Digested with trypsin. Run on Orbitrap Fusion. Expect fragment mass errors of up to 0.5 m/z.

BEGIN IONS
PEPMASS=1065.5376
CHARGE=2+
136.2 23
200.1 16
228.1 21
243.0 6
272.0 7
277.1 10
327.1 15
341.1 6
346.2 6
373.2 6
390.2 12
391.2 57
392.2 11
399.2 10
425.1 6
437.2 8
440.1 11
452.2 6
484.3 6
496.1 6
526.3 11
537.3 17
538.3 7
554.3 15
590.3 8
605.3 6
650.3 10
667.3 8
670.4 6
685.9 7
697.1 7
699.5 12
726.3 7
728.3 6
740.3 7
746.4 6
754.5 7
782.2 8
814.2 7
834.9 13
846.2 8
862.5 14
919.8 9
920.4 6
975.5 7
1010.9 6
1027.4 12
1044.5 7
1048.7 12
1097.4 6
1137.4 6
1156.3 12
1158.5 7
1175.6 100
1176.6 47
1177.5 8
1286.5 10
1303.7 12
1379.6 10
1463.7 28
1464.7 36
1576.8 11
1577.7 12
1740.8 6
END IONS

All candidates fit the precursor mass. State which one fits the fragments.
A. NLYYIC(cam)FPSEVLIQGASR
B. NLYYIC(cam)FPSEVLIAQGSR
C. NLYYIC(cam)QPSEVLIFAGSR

Option C: NLYYIC(cam)QPSEVLIFAGSR. b and y ion matches: 11 for A, 9 for B and 14 for C.

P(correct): 0.99
Explained peaks: 136.2 is immonium Y, 200.1 is a2, 228.1 is b2, 390.2 is y4, 391.2 is b3, 392.2 is b3+i, 526.3 is a4, 537.3 is y5, 538.3 is y5+i, 554.3 is b4, 650.3 is y6 or b5-NH3, 667.3 is b5, 746.4 is y7-NH3, 862.5 is y8, 1158.5 is y11-NH3, 1175.6 is y11, 1176.6 is y11+i, 1303.7 is y12, 1463.7 is y13, 1576.8 is y14, 1577.7 is y14+i, 1740.8 is b14